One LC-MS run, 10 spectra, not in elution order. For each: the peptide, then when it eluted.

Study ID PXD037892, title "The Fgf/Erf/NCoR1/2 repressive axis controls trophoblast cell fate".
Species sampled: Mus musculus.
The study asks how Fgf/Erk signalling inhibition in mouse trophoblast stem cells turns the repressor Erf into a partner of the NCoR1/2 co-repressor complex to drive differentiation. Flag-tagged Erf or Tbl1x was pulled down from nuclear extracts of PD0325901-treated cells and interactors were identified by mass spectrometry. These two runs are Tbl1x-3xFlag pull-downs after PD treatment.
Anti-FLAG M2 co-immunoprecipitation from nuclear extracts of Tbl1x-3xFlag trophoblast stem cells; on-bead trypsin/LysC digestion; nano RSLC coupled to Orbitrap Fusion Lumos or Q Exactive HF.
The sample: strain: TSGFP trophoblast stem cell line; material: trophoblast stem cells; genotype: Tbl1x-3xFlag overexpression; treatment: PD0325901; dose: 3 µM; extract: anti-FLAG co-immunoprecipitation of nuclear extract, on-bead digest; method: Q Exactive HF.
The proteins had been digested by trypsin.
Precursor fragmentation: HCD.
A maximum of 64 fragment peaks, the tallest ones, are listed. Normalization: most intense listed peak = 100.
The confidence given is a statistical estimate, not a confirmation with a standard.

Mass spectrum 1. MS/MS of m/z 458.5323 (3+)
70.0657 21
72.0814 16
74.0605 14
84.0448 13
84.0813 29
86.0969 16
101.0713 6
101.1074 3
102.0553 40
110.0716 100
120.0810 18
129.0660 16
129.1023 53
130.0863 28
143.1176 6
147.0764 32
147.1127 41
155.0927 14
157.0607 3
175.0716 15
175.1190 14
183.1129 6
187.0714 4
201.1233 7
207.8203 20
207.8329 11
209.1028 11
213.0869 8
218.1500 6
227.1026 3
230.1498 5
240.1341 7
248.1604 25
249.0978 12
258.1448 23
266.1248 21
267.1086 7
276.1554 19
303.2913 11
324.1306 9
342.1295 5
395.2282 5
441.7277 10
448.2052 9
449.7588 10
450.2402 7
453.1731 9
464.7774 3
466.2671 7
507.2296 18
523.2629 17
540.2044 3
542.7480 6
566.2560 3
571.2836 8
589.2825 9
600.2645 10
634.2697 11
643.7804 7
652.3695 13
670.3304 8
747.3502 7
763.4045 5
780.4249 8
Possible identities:
1) SSDAHELGEGDEK - 0.99
Peak labels: y1 2+ 74.0605, imm(E-H2O) 84.0448, imm(K-NH3) 84.0813, imm(L/I) 86.0969, imm(K) 101.1074, imm(E) 102.0553, imm(H) 110.0716, y1-H2O 129.1023, y1-NH3 130.0863, a2 147.0764, y1 147.1127, b2-H2O 157.0607, b2 175.0716, y2-H2O 258.1448, y2 276.1554, internal-DAH 324.1306, y4 448.2052, internal-DAHE 453.1731, y9 2+ 507.2296, y10 2+ 542.7480, y11 2+ 600.2645, y6 634.2697, y12 2+ 643.7804, y7 747.3502
Apparently also in the isolation window: HQSVAFTK/2 at m/z 459.25, with y2 248.1604, b2 266.1248, y3 395.2282, y4 466.2671, b5 523.2629, y6 652.3695, b6 670.3304, y7 780.4249
RT (min): 23.8

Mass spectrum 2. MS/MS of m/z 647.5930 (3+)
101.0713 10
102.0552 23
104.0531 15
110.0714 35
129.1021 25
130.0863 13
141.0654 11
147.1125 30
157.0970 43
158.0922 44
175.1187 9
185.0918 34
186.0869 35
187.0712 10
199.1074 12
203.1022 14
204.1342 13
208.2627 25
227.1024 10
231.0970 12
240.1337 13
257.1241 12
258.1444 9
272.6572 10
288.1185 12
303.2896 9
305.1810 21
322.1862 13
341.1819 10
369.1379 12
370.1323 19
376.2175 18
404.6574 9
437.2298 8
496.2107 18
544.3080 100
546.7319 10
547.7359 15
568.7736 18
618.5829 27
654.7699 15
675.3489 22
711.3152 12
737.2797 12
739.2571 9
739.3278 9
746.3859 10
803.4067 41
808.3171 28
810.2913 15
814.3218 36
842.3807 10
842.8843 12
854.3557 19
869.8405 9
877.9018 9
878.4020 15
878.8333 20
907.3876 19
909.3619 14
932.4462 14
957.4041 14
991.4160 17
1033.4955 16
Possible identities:
1) SPEGC[Methylthio]LSETHDSSSMAEK - 0.99
Peak labels: imm(E) 102.0552, imm(M) 104.0531, imm(H) 110.0714, y1-H2O 129.1021, y1-NH3 130.0863, y1 147.1125, a2 157.0970, b2 185.0918, y2-H2O 258.1444, y9 2+ 496.2107, y10 2+ 546.7319, y17 3+ 618.5829, y12 2+ 654.7699, y13 2+ 711.3152, y7 739.3278, y15 2+ 814.3218, y8 854.3557, y16-H2O 2+ 869.8405, y9 991.4160
RT (min): 70.6

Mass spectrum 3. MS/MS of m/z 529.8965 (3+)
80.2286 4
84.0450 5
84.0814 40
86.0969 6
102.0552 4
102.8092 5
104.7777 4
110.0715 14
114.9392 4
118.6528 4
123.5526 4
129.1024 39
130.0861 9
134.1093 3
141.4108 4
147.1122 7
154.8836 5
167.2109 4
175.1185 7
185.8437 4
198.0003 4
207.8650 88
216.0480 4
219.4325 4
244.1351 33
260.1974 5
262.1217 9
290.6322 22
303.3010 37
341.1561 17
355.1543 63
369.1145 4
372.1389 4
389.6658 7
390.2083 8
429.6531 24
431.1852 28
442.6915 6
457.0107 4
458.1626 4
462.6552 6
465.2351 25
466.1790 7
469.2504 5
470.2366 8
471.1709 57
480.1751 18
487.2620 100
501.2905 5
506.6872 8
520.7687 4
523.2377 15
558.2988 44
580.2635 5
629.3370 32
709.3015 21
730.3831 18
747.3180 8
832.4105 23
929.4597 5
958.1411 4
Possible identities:
1) RNHDGEC[Methylthio]TAAPTNR - 0.99
Peak labels: imm(E-H2O) 84.0450, imm(E) 102.0552, imm(H) 110.0715, y1 175.1185, y4 2+ 244.1351, b4 2+ 262.1217, b5 2+ 290.6322, b6 2+ 355.1543, y3 390.2083, b7 2+ 429.6531, y8-H2O 2+ 431.1852, y4-H2O 469.2504, y4-NH3 470.2366, b8-H2O 2+ 471.1709, b8 2+ 480.1751, y4 487.2620, b9-H2O 2+ 506.6872, b4 523.2377, y5 558.2988, b5 580.2635, y6 629.3370, b6 709.3015, y7 730.3831
RT (min): 24.2

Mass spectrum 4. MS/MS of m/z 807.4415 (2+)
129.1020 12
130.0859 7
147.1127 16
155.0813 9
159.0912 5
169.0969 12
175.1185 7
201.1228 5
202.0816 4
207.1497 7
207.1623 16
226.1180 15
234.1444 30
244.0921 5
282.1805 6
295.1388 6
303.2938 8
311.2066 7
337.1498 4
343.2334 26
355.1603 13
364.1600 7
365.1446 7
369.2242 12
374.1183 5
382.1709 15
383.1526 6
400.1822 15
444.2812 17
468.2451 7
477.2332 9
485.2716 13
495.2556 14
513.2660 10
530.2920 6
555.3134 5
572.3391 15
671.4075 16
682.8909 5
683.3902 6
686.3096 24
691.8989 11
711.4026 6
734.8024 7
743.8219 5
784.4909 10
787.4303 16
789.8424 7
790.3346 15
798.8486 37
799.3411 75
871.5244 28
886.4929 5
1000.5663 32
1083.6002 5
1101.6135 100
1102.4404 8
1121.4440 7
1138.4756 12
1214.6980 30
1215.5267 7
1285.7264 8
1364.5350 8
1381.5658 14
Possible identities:
1) SSGPALTESLVQTPVK - 0.99
Peak labels: y1-H2O 129.1020, y1-NH3 130.0859, y1 147.1127, internal-GP 155.0813, internal-PA 169.0969, internal-SL 201.1228, internal-GPA 226.1180, internal-PAL 282.1805, y3 343.2334, b5-H2O 382.1709, b5 400.1822, y4 444.2812, a6 485.2716, b6-H2O 495.2556, b6 513.2660, y5-NH3 555.3134, y5 572.3391, y6 671.4075, y13-H2O 2+ 682.8909, y13-NH3 2+ 683.3902, y13 2+ 691.8989, y14-H2O 2+ 711.4026, y7 784.4909, y8 871.5244, y9 1000.5663, y10-H2O 1083.6002, y10 1101.6135, y11 1214.6980, y12 1285.7264
RT (min): 105.3

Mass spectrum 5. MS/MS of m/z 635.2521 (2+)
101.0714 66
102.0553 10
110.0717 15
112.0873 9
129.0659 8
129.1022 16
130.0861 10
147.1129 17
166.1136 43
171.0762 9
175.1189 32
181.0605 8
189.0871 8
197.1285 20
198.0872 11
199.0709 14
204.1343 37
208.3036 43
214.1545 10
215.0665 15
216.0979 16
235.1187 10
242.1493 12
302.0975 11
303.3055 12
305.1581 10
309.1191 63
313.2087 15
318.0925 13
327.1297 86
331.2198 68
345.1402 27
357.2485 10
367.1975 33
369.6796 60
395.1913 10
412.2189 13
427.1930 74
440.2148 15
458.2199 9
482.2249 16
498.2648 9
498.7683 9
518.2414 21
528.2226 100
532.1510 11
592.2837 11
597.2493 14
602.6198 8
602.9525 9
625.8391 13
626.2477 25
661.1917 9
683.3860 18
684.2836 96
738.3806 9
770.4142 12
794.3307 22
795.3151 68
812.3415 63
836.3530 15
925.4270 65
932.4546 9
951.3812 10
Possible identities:
1) [Acetyl]-GDSDDEYDRR - 0.99
Peak labels: imm(E) 102.0553, imm(R-NH3) 112.0873, y1 175.1189, b2 215.0665, b3 302.0975, y2-H2O 313.2087, internal-DSD 318.0925, y2 331.2198, y5 2+ 369.6796, y6 2+ 427.1930, y8 2+ 528.2226, b5 532.1510, y4-NH3 592.2837, prec-H2O 2+ 626.2477, b6 661.1917, y6-NH3 836.3530, y7-NH3 951.3812
RT (min): 40.8

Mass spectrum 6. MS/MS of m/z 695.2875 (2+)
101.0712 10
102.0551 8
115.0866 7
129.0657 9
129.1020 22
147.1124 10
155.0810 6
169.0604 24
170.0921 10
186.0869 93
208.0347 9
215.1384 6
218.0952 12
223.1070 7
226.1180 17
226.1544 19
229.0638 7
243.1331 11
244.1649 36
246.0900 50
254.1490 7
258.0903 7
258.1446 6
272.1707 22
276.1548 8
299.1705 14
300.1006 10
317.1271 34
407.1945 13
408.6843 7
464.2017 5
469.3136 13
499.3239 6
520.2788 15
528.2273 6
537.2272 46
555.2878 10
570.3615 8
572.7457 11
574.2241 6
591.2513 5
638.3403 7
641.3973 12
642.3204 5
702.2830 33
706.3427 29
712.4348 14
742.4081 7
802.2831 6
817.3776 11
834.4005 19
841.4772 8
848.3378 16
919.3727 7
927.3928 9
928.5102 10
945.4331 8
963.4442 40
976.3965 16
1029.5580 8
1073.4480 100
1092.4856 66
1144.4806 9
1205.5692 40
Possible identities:
1) NMAPGAGC[Methylthio]SPGEPR - 0.99
Peak labels: imm(E) 102.0551, a2 218.0952, internal-APG 226.1180, b2-NH3 229.0638, b2 246.0900, y2 272.1707, b3-NH3 300.1006, b3 317.1271, y11-H2O 2+ 528.2273, y11 2+ 537.2272, y5 555.2878, y12 2+ 572.7457, y6 642.3204, y8 848.3378, y9 919.3727, y10 976.3965, y11 1073.4480, y12 1144.4806
Apparently also in the isolation window: GQIEEQGELMEK/2 at m/z 695.83, with y1 147.1124, b2 186.0869, y2 276.1548, b3 299.1705, y3 407.1945, y4 520.2788, y6 706.3427, y7 834.4005, y8 963.4442, y9 1092.4856, y10 1205.5692
RT (min): 70.1

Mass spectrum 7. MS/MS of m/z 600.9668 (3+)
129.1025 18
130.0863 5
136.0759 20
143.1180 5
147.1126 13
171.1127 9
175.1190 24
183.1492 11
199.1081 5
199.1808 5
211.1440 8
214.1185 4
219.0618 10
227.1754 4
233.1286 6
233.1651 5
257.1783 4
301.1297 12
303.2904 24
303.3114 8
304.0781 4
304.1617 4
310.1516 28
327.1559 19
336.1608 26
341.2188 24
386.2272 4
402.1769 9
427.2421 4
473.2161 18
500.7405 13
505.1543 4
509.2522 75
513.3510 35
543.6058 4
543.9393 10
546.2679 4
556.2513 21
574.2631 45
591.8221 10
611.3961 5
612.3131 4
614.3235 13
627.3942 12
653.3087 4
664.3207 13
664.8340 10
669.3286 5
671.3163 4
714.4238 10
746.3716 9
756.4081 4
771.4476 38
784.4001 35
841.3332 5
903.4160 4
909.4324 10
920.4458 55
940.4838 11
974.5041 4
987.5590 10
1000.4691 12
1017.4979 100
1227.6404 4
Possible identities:
1) TAHYTPLPC[Methylthio]GSNPLKR - 0.99
Peak labels: imm(Y) 136.0759, internal-TP-CO 171.1127, y1 175.1190, internal-PL-CO 183.1492, internal-TP 199.1081, internal-PL 211.1440, y4 2+ 257.1783, internal-HY 301.1297, internal-PC[Methylthio]G 304.0781, b3 310.1516, b6-H2O 2+ 327.1559, b6 2+ 336.1608, y7 2+ 386.2272, internal-HYT 402.1769, b4 473.2161, y9-NH3 2+ 500.7405, internal-PC[Methylthio]GSN 505.1543, y9 2+ 509.2522, y4 513.3510, y14 3+ 543.6058, a5 546.2679, b5-H2O 556.2513, b5 574.2631, y11 2+ 614.3235, y5 627.3942, b6-H2O 653.3087, b6 671.3163, y6 714.4238, y13 2+ 746.3716, a7 756.4081, y7 771.4476, b7 784.4001, y8-NH3 903.4160, y8 920.4458, y9-NH3 1000.4691, y9 1017.4979, y11 1227.6404
RT (min): 83.2

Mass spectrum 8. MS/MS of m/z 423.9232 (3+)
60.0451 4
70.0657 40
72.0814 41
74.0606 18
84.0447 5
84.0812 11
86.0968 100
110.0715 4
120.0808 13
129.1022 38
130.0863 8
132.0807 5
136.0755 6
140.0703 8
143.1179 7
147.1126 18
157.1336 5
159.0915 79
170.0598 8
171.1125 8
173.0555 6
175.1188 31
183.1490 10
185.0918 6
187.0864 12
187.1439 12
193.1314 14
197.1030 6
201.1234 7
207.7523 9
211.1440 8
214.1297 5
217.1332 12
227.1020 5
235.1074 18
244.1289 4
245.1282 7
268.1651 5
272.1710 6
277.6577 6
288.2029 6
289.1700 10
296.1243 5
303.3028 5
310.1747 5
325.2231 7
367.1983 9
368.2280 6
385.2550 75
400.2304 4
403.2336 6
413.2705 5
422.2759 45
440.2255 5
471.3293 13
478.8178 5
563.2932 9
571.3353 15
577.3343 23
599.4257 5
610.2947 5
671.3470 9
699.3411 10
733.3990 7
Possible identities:
1) [Gln->pyro-Glu]-QTTLPFKPVKK - 0.95
Peak labels: imm(P) 70.0657, imm(V) 72.0814, y1 2+ 74.0606, a1 84.0447, imm(K-NH3) 84.0812, imm(L/I) 86.0968, imm(F) 120.0808, y1-H2O 129.1022, y1-NH3 130.0863, y1 147.1126, a2 185.0918, b3-H2O 296.1243, internal-KPV 325.2231, y7 2+ 422.2759, y4 471.3293, y8 2+ 478.8178, y5 599.4257, b6 671.3470
RT (min): 68.3

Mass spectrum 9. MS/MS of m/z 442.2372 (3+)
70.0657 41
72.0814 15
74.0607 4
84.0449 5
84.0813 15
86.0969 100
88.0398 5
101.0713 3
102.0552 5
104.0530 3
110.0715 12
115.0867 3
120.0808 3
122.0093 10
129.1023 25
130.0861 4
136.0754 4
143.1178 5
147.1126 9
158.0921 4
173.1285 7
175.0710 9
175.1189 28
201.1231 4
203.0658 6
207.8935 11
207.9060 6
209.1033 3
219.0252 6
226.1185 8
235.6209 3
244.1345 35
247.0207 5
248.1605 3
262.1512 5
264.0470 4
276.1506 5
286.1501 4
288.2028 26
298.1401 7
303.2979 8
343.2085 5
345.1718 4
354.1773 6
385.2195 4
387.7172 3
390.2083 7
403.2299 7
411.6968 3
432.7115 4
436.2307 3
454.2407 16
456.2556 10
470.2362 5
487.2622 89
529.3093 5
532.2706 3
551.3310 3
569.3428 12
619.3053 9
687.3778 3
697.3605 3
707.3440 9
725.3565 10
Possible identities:
1) ERPAPSSLPQSR - 0.99
Peak labels: imm(P) 70.0657, imm(E-H2O) 84.0449, imm(L/I) 86.0969, imm(Q) 101.0713, a1 102.0552, y1-NH3 158.0921, internal-SL-CO 173.1285, internal-SS 175.0710, y1 175.1189, internal-SL 201.1231, internal-PQ 226.1185, y4-NH3 2+ 235.6209, y4 2+ 244.1345, y2 262.1512, b5 2+ 276.1506, b2 286.1501, b7-H2O 2+ 354.1773, y3 390.2083, y8 2+ 436.2307, b4 454.2407, y4-NH3 470.2362, y4 487.2622, y6 687.3778, a7 697.3605, b7-H2O 707.3440, b7 725.3565
RT (min): 36.0

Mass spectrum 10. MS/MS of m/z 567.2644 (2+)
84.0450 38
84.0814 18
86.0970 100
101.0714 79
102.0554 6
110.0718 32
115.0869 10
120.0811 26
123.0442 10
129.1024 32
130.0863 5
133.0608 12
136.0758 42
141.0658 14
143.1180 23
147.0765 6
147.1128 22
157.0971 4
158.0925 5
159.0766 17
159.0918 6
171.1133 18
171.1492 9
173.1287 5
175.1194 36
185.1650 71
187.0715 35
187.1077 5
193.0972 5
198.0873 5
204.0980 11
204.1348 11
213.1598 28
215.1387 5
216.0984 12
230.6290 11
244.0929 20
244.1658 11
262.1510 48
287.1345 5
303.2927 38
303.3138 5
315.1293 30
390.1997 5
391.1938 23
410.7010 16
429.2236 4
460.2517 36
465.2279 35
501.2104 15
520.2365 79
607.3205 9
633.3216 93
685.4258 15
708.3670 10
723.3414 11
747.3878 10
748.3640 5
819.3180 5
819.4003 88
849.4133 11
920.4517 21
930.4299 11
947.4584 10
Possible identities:
1) ADQWLEESR - 0.99
Peak labels: imm(E-H2O) 84.0450, imm(L/I) 86.0970, imm(Q) 101.0714, imm(E) 102.0554, y1-NH3 158.0925, a2 159.0766, imm(W) 159.0918, y1 175.1194, b2 187.0715, internal-DQ-CO 216.0984, internal-DQ 244.0929, y2 262.1510, a3 287.1345, b3 315.1293, y3 391.1938, y7-H2O 2+ 465.2279, b4 501.2104, y4 520.2365, y5 633.3216, y6 819.4003, y7-NH3 930.4299, y7 947.4584
RT (min): 76.5